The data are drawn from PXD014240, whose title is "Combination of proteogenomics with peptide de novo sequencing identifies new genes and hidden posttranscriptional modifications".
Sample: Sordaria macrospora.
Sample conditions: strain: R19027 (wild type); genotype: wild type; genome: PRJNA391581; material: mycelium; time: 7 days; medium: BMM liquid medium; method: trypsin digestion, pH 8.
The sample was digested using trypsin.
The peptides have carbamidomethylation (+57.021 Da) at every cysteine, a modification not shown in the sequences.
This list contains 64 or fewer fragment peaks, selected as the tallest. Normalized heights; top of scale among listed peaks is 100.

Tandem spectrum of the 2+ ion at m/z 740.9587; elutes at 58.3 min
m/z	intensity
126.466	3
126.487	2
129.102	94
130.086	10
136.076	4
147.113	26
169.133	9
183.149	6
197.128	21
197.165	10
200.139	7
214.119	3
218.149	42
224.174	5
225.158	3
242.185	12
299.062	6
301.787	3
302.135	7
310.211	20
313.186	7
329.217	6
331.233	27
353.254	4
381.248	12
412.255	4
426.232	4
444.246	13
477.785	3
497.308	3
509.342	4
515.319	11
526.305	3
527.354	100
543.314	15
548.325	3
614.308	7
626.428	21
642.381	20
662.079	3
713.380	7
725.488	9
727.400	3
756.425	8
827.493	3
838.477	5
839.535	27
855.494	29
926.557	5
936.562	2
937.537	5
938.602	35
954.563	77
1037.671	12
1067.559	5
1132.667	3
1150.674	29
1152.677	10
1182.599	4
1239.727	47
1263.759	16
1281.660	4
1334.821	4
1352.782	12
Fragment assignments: 147.11 = y1, 218.15 = y2, 331.23 = y3, 527.35 = y5, 626.43 = y6, 725.49 = y7, 839.54 = y8, 938.60 = y9, 1037.67 = y10, 1239.73 = y12, 242.19 = b2, 329.22 = b3, 444.25 = b4, 543.31 = b5, 642.38 = b6, 756.43 = b7, 855.49 = b8, 954.56 = b9, 477.79 = b9²⁺, 526.31 = b10²⁺, 1150.67 = b11, 1263.76 = b12, 1334.82 = b13, 129.10 = y1-H2O, 130.09 = y1-NH3, 200.14 = y2-H2O, 224.17 = b2-H2O, 225.16 = b2-NH3, 426.23 = b4-H2O, 838.48 = b8-NH3, 936.56 = b9-H2O, 937.54 = b9-NH3, 1132.67 = b11-H2O, 515.32 = a5, 827.49 = a8, 169.13 = int. VP-CO, 197.13 = int. VP, 214.12 = int. VN, 302.14 = int. SDV, 310.21 = int. PVI, 313.19 = int. VVN, 381.25 = int. PVIA, 412.26 = int. VVNV
Ranking: {"KLSDVVNVVPVIAK": "99%"}
Chemical formula: C68H121N17O19
Explained intensity: 89%
Bond coverage: 12 of 13
Protein's organism: Sordaria macrospora
Observed mass: 1479.903 Da